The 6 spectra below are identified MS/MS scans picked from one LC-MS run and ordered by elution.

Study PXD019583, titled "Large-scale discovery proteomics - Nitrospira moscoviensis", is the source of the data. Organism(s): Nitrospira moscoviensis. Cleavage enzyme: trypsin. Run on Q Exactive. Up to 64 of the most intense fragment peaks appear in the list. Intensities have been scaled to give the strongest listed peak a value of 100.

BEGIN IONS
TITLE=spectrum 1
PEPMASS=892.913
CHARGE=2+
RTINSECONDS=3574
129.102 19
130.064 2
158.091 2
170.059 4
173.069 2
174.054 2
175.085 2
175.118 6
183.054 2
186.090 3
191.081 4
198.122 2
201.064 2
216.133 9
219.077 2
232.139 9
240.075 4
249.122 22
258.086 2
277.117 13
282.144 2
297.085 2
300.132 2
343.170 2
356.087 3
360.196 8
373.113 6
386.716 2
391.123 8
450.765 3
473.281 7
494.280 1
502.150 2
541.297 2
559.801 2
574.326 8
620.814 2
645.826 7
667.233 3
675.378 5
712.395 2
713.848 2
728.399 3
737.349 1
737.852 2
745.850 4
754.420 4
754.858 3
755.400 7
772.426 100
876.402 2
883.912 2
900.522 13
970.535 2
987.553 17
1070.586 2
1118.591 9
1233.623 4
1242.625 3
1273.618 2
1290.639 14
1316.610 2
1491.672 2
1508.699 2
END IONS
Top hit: FEW(diox)GDMSKPTTLQGR
P(correct): 0.90
Stretches of unproven order: F1-E2
Assigned peaks:
175.12: y1
232.14: y2
360.20: y3
473.28: y4
574.33: y5
675.38: y6
772.43: y7
386.72: y7²⁺
900.52: y8
450.77: y8²⁺
987.55: y9
494.28: y9²⁺
1118.59: y10
559.80: y10²⁺
1233.62: y11
1290.64: y12
645.83: y12²⁺
1508.70: y13
754.86: y13²⁺
277.12: b2
667.23: b5
158.09: y1-NH3
343.17: y3-NH3
754.42: y7-H2O
755.40: y7-NH3
970.54: y9-NH3
1273.62: y12-NH3
1491.67: y13-NH3
745.85: y13-H2O²⁺
249.12: a2
883.91: precursor-H2O²⁺
198.12: internal SK-H2O
216.13: internal SK
219.08: internal MS
391.12: internal W(diox)GD
541.30: internal PTTLQ

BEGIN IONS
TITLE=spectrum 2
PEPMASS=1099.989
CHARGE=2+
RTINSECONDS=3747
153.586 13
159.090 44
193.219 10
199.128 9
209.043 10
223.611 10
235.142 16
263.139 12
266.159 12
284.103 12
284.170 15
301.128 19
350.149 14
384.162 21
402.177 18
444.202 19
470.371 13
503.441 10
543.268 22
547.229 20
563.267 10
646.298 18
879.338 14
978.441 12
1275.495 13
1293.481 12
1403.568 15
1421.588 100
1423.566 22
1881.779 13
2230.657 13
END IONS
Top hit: VYWNTIPNC(cam)YTAGDVC(cam)HK with an M+1 precursor
P(correct): 0.90
Stretches of unproven order: V1-Y2, W3-N4, T5-I6, P7-D14, H17-K18
Assigned peaks:
284.17: y2
444.20: y3
543.27: y4
1421.59: y12
263.14: b2
563.27: b4
266.16: y2-H2O
1403.57: y12-H2O
646.30: b5-H2O
235.14: a2
301.13: internal WN
350.15: internal YW
384.16: internal WNT-H2O
402.18: internal WNT
159.09: imm W

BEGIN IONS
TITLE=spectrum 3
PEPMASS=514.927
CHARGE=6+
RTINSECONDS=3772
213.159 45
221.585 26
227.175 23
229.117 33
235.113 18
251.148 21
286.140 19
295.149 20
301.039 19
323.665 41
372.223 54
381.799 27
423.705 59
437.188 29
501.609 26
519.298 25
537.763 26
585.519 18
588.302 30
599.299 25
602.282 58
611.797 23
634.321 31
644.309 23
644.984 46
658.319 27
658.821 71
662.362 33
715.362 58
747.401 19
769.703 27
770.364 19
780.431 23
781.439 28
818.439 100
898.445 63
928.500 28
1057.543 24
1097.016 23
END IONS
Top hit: ILDIGAGHNPYHGATHLLEIDAEEGRER with an M+1 precursor
P(correct): 0.90
Stretches of unproven order: D3-H8, N9-Y11, G13-H16, I20-D21, A22-E23, E24-R28
Assigned peaks:
323.67: y5²⁺
423.71: y7²⁺
537.76: y9²⁺
602.28: y10²⁺
658.82: y11²⁺
715.36: y12²⁺
898.45: y16²⁺
599.30: y16³⁺
644.98: y17³⁺
769.70: y20³⁺
227.18: b2
286.14: internal DIG

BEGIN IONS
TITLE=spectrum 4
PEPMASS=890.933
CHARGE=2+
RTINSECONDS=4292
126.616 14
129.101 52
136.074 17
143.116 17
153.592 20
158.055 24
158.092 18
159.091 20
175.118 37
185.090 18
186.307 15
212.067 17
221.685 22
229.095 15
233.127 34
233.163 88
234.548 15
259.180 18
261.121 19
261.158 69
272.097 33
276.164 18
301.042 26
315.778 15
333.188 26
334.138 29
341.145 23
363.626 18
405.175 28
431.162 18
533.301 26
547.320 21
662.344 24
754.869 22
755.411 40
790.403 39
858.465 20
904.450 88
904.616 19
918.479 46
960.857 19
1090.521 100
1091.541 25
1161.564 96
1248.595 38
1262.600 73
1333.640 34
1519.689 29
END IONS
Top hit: LFADATAWNQESLGTR with an M+1 precursor
P(correct): 0.99
Stretches of unproven order: L1-F2, A3-D4, S12-L13
Assigned peaks:
175.12: y1
276.16: y2
333.19: y3
533.30: y5
662.34: y6
790.40: y7
904.45: y8
1090.52: y9
1161.56: y10
1262.60: y11
1333.64: y12
1519.69: y14
261.16: b2
158.09: y1-NH3
233.16: a2
334.14: internal FAD
405.18: internal FADA
159.09: imm W

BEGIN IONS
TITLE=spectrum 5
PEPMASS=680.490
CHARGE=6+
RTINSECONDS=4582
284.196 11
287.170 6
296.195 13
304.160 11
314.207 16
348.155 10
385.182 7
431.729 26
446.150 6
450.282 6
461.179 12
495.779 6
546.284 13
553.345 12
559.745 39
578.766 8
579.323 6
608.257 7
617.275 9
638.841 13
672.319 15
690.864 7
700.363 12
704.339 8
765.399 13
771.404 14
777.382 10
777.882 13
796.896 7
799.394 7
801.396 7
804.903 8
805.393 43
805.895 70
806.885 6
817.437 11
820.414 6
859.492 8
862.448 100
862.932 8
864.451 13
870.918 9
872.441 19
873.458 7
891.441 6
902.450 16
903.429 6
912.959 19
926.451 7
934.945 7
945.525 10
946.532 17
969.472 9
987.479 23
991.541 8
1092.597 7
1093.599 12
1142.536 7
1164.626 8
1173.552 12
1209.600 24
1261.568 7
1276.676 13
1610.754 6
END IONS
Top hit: GASNMFLYDSSAETGKPLTTHQWYDGTQKPWEFKR with an M+1 precursor
P(correct): 0.90
Stretches of unproven order: G1-M5, L7-K16, P17-H21, Y24-D25, G26-Q28, F33-R35
Assigned peaks:
450.28: y3
579.32: y4
765.40: y5
862.45: y6
431.73: y6²⁺
495.78: y7²⁺
1276.68: y10
638.84: y10²⁺
777.88: y12²⁺
870.92: y13²⁺
934.95: y14²⁺
1209.60: y19²⁺
461.18: b5
608.26: b6
287.17: internal TGK

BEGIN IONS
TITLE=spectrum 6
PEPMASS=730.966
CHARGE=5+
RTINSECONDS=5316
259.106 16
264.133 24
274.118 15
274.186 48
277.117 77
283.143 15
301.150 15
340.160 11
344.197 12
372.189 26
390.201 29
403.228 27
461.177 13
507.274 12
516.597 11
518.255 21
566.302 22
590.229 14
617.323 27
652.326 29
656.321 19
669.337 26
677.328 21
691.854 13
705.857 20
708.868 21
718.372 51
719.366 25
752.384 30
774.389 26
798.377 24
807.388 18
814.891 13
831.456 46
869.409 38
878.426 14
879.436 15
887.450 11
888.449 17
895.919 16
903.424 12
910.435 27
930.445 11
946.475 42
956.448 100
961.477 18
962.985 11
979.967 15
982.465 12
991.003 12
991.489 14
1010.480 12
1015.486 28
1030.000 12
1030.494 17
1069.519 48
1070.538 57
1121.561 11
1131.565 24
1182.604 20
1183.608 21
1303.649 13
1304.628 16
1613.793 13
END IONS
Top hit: QYWELLERPNVHYFGNVSIGN(deam)GKDLTVDEVR with an M+2 precursor
P(correct): 0.90
Stretches of unproven order: Q1-F14, G15-V17, G20-N21, G22-K23, V30-R31
Assigned peaks:
274.19: y2
403.23: y3
518.26: y4
617.32: y5
718.37: y6
831.46: y7
946.48: y8
566.30: y10²⁺
1303.65: y12
652.33: y12²⁺
708.87: y13²⁺
752.38: y14²⁺
887.45: y17²⁺
274.12: b2-H2O
461.18: b3-NH3
590.23: b4-NH3
656.32: b10-H2O²⁺
705.86: b11-H2O²⁺
774.39: b12-H2O²⁺
1015.49: b16-NH3²⁺
264.13: a2
301.15: internal NVS